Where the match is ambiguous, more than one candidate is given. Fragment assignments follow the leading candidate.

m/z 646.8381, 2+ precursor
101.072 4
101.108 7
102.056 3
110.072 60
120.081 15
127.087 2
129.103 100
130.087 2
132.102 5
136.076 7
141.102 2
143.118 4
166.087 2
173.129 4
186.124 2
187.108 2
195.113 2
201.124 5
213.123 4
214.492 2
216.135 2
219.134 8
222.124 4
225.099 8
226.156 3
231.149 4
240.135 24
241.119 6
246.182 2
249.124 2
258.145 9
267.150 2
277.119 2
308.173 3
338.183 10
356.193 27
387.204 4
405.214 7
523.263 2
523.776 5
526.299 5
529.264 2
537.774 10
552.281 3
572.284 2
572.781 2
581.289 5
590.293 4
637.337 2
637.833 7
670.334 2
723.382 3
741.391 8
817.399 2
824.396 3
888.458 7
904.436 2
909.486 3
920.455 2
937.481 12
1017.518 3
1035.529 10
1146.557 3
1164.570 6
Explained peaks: Imm-Q at 101.07, a1 at 101.11, Imm-E at 102.06, Imm-H at 110.07, Imm-F at 120.08, y1 at 132.10, y2-H2O at 201.12, y2 at 219.13, internal-HS at 225.10, b2-H2O at 240.14, b2-NH3 at 241.12, internal-EF-CO at 249.12, b2 at 258.15, internal-EF at 277.12, internal-GIH at 308.17, y3-H2O at 338.18, y3 at 356.19, b3-H2O at 387.20, b3 at 405.21, y5 at 526.30, b9-NH3++ at 529.26, b9++ at 537.77, b4 at 552.28, b10-H2O++ at 572.28, b10-NH3++ at 572.78, b10++ at 581.29, y6-NH3 at 637.34, precursor-H2O++ at 637.83, y7-H2O at 723.38, y7 at 741.39, b7 at 824.40, y8 at 888.46, a8 at 909.49, b8-NH3 at 920.46, b8 at 937.48, y9-H2O at 1017.52, y9 at 1035.53, y10-H2O at 1146.56, y10 at 1164.57
Suggested sequence: KEFFSQGIHSL
ID confidence: confident
Modified residues: none | Monoisotopic mass: 1291.6561 Da | Precursor error: +4.3 ppm | Bonds covered: 9 of 10 | Species: Homo sapiens | Precursor neutral mass: 1291.662 Da | Residues whose order the peaks leave open: S5-Q6

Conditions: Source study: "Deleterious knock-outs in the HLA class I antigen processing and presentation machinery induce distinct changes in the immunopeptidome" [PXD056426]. Sample organism: Homo sapiens. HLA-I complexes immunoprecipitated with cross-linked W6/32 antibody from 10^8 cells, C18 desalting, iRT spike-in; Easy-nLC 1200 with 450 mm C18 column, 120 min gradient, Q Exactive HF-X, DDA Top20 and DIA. Sample details: strain: HAP1; material: cultured cells; extract: HLA class I immunopeptides (W6/32 immunoprecipitation). The spectra come from peptides that were not subjected to protease digestion. The fragments were produced by HCD.